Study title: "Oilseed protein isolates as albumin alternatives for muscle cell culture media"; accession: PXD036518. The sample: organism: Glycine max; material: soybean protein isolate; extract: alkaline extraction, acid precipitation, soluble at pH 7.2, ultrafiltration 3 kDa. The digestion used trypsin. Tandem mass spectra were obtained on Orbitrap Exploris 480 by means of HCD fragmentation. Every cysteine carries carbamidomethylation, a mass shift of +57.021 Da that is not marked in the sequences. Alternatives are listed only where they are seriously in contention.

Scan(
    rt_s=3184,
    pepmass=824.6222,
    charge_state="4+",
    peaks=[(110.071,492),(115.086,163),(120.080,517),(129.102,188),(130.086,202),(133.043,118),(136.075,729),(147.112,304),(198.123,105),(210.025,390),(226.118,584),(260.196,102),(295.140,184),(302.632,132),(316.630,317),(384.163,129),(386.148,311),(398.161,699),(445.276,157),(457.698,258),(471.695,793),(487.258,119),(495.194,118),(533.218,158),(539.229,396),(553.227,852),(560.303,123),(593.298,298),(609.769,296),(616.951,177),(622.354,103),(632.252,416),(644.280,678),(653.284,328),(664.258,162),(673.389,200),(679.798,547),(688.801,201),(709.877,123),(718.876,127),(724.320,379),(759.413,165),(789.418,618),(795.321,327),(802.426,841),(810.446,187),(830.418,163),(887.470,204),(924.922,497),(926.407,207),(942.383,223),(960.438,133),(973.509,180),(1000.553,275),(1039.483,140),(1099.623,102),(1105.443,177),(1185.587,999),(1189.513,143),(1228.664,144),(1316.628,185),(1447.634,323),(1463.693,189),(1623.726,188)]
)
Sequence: HQNDHYFYLSAAPQCFMPDYHLDNAIK [confident, 99%]
Elemental formula: C149H207N39O43S2
Share of listed intensity explained: 75%
Bond coverage: 20 of 26
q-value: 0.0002
Measured neutral mass: 3294.460 Da
Assigned peaks: 110.07 [imm H] | 120.08 [imm F] | 129.10 [y1-H2O+] | 130.09 [y1-NH3+] | 133.04 [imm C(cam)] | 136.08 [imm Y] | 147.11 [y1+] | 198.12 [internal-PQ-CO] | 226.12 [internal-PQ] | 260.20 [y2+] | 316.63 [b5++] | 386.15 [internal-PQC] | 398.16 [b6++] | 445.28 [y4+] | 471.70 [b7++] | 487.26 [y8++] | 495.19 [b4+] | 533.22 [internal-PQCF] | 553.23 [b8++] | 560.30 [y5+] | 593.30 [y10++] | 609.77 [b9++] | 616.95 [y15+++] | 632.25 [b5+] | 644.28 [b10-H2O++] | 653.28 [b10++] | 664.26 [internal-PQCFM] | 673.39 [y6+] | 679.80 [b11-H2O++] | 688.80 [b11++] | 724.32 [b12++] | 795.32 [b6+] | 810.45 [y7+] | 924.92 [y15++] | 942.38 [b7+] | 960.44 [y16++] | 973.51 [y8+] | 1039.48 [y18++] | 1105.44 [b8+] | 1185.59 [y10+] | 1316.63 [y11+] | 1447.63 [b12+] | 1463.69 [y12+] | 1623.73 [y13+]